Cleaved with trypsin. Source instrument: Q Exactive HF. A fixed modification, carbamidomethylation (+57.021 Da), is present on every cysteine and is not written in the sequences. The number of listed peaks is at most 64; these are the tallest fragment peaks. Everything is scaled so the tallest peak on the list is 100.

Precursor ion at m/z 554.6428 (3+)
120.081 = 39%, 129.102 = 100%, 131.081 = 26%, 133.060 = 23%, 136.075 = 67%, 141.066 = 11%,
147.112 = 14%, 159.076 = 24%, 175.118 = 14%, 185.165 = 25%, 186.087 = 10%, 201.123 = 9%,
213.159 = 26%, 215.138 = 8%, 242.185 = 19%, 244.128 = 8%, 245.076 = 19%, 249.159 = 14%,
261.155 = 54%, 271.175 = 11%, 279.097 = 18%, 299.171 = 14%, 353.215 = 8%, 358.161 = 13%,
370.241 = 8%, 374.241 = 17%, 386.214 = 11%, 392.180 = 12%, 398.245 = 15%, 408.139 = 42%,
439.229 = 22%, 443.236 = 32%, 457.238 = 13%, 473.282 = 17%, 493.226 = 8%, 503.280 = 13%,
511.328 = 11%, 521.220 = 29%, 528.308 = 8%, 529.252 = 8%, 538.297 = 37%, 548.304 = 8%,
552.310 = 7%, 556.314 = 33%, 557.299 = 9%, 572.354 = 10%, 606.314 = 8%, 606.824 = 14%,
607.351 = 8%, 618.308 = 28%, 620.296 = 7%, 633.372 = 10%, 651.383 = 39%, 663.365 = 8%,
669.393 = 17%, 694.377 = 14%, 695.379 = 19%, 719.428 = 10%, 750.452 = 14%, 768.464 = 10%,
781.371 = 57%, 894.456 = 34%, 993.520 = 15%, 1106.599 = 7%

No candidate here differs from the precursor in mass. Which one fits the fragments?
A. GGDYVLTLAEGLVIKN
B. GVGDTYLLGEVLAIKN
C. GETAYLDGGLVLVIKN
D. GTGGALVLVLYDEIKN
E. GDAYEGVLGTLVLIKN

D

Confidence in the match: near certain, 99%
Matched peaks: 136.075 (immonium Y), 781.371 (y6), 261.155 (y2), 408.139 (int(YDE)), 651.383 (b8-H2O), 538.297 (b7-H2O), 894.456 (y7), 556.314 (b7), 521.220 (int(LYDE)), 618.308 (y5), 131.081 (y2(2+)), 213.159 (int(LV)), 185.165 (int(LV-CO)), 159.076 (b2), 133.060 (y1), 439.229 (b6-H2O), 245.076 (int(DE)), 242.185 (int(IK)), 279.097 (int(YD)), 669.393 (b8), 374.241 (y3), 993.520 (y8), 750.452 (b9-H2O), 299.171 (int(GGAL)), 457.238 (b6), 503.280 (y4), 358.161 (int(DEI)), 392.180 (int(LYD)), 141.066 (b2-H2O), 768.464 (b9), 186.087 (int(GGA)), 244.128 (y2-NH3), 1106.599 (y9)